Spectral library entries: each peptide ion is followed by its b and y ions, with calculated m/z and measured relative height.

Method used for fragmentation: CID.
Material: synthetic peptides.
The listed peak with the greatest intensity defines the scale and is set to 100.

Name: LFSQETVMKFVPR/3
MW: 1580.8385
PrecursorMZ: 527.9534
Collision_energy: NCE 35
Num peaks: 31
175.12 1 y1
186.12 1 y3 2+
259.66 1 y4 2+
261.16 9 b2
272.17 1 y2
323.71 1 y5 2+
348.19 1 b3
371.24 1 y3
389.23 1 y6 2+
438.76 1 y7 2+
476.25 1 b4
489.28 2 y8 2+
518.31 3 y4
553.80 3 y9 2+
605.29 1 b5
606.31 1 b10 2+
617.83 3 y10 2+
646.40 1 y5
655.84 1 b11 2+
661.35 100 y11 2+
704.37 1 b12 2+
706.34 1 b6
734.88 11 y12 2+
777.44 1 y6
805.41 1 b7
876.51 1 y7
936.45 1 b8
977.56 1 y8
1064.54 1 b9
1106.60 1 y9
1211.61 1 b10

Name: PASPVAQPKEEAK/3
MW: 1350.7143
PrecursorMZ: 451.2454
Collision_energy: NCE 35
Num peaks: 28
147.11 1 y1
169.10 11 b2
218.15 20 y2
238.62 1 y4 2+
256.13 8 b3
347.19 1 y3
351.20 7 y6 2+
353.18 1 b4
415.22 1 y7 2+
438.75 9 b9 2+
452.25 1 b5
476.24 1 y4
500.28 4 y9 2+
523.29 4 b6
548.80 23 y10 2+
567.79 36 b11 2+
592.32 100 y11 2+
603.31 2 b12 2+
604.33 1 y5
627.84 29 y12 2+
651.35 8 b7
701.38 10 y6
748.40 1 b8
829.44 1 y7
876.49 1 b9
900.48 1 y8
999.55 1 y9
1096.60 1 y10

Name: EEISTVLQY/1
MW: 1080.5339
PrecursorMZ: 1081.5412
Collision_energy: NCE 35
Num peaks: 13
310.14 2 y2
372.18 11 b3
423.22 8 y3
459.21 2 b4
522.29 6 y4
560.26 4 b5
623.34 100 y5
659.32 59 b6
710.37 12 y6
772.41 38 b7
823.46 9 y7
900.47 66 b8
952.50 1 y8

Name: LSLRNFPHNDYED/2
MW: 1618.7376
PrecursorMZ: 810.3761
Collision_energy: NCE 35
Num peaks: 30
263.09 1 y2
314.21 1 b3
366.21 1 b6 2+
426.15 3 y3
445.17 2 y7 2+
470.31 5 b4
483.27 7 b8 2+
540.29 15 b9 2+
541.18 3 y4
584.35 11 b5
597.80 48 b10 2+
653.78 4 y10 2+
655.22 6 y5
679.34 54 b11 2+
710.32 9 y11 2+
731.42 62 b6
743.86 100 b12 2+
753.83 10 y12 2+
792.28 68 y6
828.47 8 b7
889.33 42 y7
965.53 26 b8
1036.40 3 y8
1079.57 9 b9
1150.44 2 y9
1194.60 8 b10
1306.54 2 y10
1357.66 2 b11
1419.63 1 y11
1506.66 1 y12

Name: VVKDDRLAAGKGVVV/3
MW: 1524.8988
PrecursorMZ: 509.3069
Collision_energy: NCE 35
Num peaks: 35
199.14 8 b2
217.15 7 y2
251.17 2 y5 2+
279.15 1 b5 2+
279.68 1 y6 2+
315.20 2 y7 2+
316.22 3 y3
327.24 2 b3
357.20 5 b6 2+
373.24 5 y4
407.26 4 y9 2+
413.74 5 b7 2+
442.27 36 b4
485.31 22 y10 2+
501.34 31 y5
513.29 1 b10 2+
542.83 50 y11 2+
557.29 6 b5
558.36 5 y6
577.34 22 b11 2+
600.34 31 y12 2+
605.85 23 b12 2+
629.40 8 y7
655.38 67 b13 2+
664.39 70 y13 2+
700.44 6 y8
704.92 100 b14 2+
713.92 31 y14 2+
813.52 3 y9
826.48 1 b7
897.52 1 b8
968.55 1 b9
1084.65 2 y11
1199.67 1 y12
1210.69 1 b12

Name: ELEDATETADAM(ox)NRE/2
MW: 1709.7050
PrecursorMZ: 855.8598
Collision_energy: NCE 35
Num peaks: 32
243.13 1 b2
304.16 4 y2
372.18 3 b3
418.20 15 y3
462.20 1 y8 2+
487.20 3 b4
558.24 9 b5
565.24 25 y4
577.24 1 y10 2+
612.76 1 y11 2+
636.28 43 y5
659.29 10 b6
670.28 2 y12 2+
734.80 14 y13 2+
751.30 94 y6
782.33 15 b14 2+
788.33 17 b7
791.34 2 y14 2+
822.34 58 y7
889.38 11 b8
923.39 100 y8
960.42 15 b9
1052.43 53 y9
1075.44 15 b10
1146.48 9 b11
1153.48 53 y10
1224.52 14 y11
1293.52 7 b12
1339.54 15 y12
1407.56 2 b13
1468.59 3 y13
1563.66 1 b14

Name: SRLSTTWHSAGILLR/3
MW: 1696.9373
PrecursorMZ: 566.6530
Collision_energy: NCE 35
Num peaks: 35
175.12 3 y1
179.12 1 b3 2+
201.15 2 y3 2+
244.14 3 b2
273.16 1 b5 2+
286.20 1 y5 2+
288.20 3 y2
357.22 1 b3
365.23 1 y7 2+
401.29 6 y3
416.72 2 b7 2+
433.76 26 y8 2+
444.26 1 b4
485.25 53 b8 2+
514.37 9 y4
526.80 6 y9 2+
528.76 35 b9 2+
545.30 9 b5
564.28 1 b10 2+
571.39 16 y5
577.33 1 y10 2+
592.79 11 b11 2+
642.43 37 y6
646.35 14 b6
649.34 9 b12 2+
671.37 4 y12 2+
705.88 13 b13 2+
727.91 14 y13 2+
729.46 100 y7
762.42 8 b14 2+
832.43 43 b7
866.52 9 y8
969.49 1 b8
1052.60 1 y9
1127.56 1 b10